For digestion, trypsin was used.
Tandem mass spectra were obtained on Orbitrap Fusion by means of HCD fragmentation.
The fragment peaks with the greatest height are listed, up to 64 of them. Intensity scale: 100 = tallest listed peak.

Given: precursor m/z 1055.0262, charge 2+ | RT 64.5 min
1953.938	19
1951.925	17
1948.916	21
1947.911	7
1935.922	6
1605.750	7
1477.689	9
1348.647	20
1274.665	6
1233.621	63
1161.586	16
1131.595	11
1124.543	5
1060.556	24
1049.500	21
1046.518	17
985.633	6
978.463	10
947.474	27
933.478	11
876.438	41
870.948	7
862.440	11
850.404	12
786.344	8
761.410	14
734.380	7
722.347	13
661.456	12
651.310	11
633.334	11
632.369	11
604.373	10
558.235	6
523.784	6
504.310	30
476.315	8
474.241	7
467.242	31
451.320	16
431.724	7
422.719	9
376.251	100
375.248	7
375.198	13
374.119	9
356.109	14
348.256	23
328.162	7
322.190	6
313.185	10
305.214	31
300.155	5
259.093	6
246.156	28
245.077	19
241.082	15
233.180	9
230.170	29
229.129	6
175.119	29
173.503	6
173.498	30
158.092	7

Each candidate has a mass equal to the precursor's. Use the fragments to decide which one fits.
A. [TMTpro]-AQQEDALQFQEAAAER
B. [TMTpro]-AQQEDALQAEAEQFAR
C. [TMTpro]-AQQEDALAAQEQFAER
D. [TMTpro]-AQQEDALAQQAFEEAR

D fits best. In terms of matched b and y ions, the counts are 14 for A, 15 for B, 16 for C and 20 for D.

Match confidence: near certain, 99%
Annotated peaks:
y1-NH3	158.092
y1	175.119
y2-NH3	229.129
internal EE-H2O	241.082
internal ED	245.077
y2	246.156
internal EE	259.093
internal DAL	300.155
whole tag	305.214
internal LAQ	313.185
internal AQQ	328.162
a1	348.256
y3	375.198
b1	376.251
a2	476.315
b2	504.310
a3	604.373
b3	632.369
y5	651.310
y6	722.347
b4	761.410
y7	850.404
b5	876.438
b6	947.474
y8	978.463
p-NH3(2+)	1046.518
y9	1049.500
b7	1060.556
b8	1131.595
y11	1233.621
y12	1348.647
y13	1477.689
y14	1605.750
Probably co-isolated: [TMTpro]-APC[Carbamidomethyl]TQALDLAEEDEED, charge 2, m/z 1055.47; its peaks: b3 633.334, b4 734.380, b5 862.440, b6 933.478, b8 1161.586, b9 1274.665